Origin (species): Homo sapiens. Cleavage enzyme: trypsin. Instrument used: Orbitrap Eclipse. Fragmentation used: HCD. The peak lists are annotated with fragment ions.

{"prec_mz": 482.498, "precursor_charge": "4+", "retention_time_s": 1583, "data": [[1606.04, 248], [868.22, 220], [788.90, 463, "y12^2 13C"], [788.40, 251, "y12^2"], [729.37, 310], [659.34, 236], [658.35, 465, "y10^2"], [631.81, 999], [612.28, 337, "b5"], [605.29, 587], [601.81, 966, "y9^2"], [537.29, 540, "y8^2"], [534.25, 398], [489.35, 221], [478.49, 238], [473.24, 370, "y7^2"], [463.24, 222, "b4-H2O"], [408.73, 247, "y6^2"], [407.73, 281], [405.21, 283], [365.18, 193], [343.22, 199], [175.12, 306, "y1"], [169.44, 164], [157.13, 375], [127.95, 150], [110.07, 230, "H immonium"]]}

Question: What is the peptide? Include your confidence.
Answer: HTIEMIEKEQREVER
Assignment confidence: 0.99
Alternatives: none

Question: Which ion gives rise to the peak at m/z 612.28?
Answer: The ion observed at m/z 612.28 is b5. It represents the first 5 residues (HTIEM), charge 1+.

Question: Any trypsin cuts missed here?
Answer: Missed cleavages: 2; C-terminal to K8 and R11.